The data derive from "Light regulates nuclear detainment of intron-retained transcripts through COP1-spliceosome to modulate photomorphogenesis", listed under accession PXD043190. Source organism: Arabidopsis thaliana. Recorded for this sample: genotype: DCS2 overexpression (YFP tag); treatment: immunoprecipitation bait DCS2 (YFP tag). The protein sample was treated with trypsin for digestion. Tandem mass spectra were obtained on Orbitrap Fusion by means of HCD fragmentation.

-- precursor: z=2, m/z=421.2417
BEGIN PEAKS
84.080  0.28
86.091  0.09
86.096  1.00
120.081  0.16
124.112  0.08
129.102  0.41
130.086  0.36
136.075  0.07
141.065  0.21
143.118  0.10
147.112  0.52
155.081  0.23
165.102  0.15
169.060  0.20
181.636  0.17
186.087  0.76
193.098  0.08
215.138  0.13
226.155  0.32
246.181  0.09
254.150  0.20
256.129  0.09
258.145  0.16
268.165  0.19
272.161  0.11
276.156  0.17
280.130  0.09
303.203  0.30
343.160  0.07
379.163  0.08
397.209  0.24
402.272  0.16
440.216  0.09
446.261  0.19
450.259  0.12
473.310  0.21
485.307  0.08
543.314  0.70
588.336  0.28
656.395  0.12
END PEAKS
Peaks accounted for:
ion	m/z
K-17 immonium	84.080
L/I immonium	86.096
y1-18	129.102
y1-17	130.086
b2	141.065
y1	147.112
a3	226.155
y2	246.181
b3	254.150
y3	303.203
internal DAVG	343.160
y4	402.272
b5	440.216
y5	473.310
y6	588.336
First choice: GT[Dehydrated]LDAVGVK
Match confidence: 0.85
Mods: dehydration on T2 | Share of listed intensity explained: 50% | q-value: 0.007 | Neutral mass: 840.469 Da | Residues whose order the peaks leave open: G1-T2